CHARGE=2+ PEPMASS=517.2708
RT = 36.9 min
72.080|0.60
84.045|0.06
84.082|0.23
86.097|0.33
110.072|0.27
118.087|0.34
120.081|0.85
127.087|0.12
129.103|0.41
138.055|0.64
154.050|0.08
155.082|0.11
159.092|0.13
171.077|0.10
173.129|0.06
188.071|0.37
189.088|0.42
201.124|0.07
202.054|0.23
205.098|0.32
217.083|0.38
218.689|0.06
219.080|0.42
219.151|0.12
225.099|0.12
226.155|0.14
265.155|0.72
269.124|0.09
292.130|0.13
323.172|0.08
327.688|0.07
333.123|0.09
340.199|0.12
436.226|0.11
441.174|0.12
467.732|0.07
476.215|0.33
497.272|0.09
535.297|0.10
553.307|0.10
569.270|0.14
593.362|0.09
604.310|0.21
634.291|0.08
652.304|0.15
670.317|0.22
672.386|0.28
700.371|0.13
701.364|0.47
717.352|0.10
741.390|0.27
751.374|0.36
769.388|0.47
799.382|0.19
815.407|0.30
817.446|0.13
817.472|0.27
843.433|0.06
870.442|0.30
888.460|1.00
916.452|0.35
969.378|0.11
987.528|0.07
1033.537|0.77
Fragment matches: 118.087 -> y1 +V; 265.155 -> y2 +F; 593.362 -> y5 +KTV; 217.083 -> b2 +SE; 441.174 -> b4 +SH; 569.270 -> b5 +K; 670.317 -> b6 +T; 769.388 -> b7 +V; 916.452 -> b8 +F; 652.304 -> b6-H2O; 751.374 -> b7-H2O; 189.088 -> a2; 741.390 -> a7; 888.460 -> a8; 1033.537 -> prec; 72.080 -> immonium V; 84.045 -> immonium E-H2O; 84.082 -> immonium K-NH3; 110.072 -> immonium H; 120.081 -> immonium F
Top hit: SESHKTVFV (prob. 99%)
Monoisotopic mass: 1032.5240 Da | Explained intensity: 50% | Backbone bonds with an ion: 6 of 8 | From protein: Integrator complex subunit 13 (INTS13, Q9NVM9) | Residues: 5-13

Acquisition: The biological source of the sample is Homo sapiens. These are peptides measured without any protease digest. Note that the instrument was orbitrap.